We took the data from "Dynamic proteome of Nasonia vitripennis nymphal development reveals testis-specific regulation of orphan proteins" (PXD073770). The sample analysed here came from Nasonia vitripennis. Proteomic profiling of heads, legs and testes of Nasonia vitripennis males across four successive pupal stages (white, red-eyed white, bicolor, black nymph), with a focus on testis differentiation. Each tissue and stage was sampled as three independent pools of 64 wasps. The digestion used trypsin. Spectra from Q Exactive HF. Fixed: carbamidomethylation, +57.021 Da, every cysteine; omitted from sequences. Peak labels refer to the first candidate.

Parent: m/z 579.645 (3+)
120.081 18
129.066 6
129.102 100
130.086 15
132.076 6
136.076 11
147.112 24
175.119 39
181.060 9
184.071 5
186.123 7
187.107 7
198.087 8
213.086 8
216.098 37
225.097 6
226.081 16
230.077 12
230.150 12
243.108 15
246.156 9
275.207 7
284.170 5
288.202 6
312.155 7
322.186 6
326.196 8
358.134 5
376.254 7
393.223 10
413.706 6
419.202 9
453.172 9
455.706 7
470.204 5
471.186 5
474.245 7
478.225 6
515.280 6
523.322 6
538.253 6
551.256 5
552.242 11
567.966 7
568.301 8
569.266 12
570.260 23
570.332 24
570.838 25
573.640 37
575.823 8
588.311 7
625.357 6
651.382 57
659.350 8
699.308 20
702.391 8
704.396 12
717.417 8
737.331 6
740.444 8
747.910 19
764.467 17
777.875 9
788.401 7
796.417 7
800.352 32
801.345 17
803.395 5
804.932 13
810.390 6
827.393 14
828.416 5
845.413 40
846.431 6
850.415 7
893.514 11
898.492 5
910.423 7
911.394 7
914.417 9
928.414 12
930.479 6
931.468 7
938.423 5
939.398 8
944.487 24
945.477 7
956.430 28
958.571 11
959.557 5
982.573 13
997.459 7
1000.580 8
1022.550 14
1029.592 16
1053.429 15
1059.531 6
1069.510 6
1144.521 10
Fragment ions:
  147.112 y1 +K
  275.207 y2 +K
  376.254 y3 +T
  523.322 y4 +F
  651.382 y6 +AG
  326.196 y6^2
  764.467 y7 +I
  893.514 y8 +E
  1022.550 y9 +E
  575.823 y10^2 +K
  625.357 y11^2 +V
  704.396 y13^2 +GT
  747.910 y14^2 +S
  804.932 y15^2 +N
  243.108 b2 +QN
  129.102 y1-18
  130.086 y1-17
  796.417 y15-17^2
  225.097 b2-18
  226.081 b2-17
  470.204 b5-18
  471.186 b5-17
  569.266 b6-18
  827.393 b8-17
  413.706 b8-18^2
  956.430 b9-17
  478.225 b9-18^2
  1069.510 b10-17
  573.640 parent-18^3
  120.081 immonium F
Best match: QNSGTVKEEIAGFTKK
ID confidence: confident
Modified residues: none | Chemical formula: C75H125N21O26 | Calculated mass: 1735.9105 Da | Share of listed intensity explained: 40% | Bond coverage: 13 of 15 | Observed mass: 1735.913 Da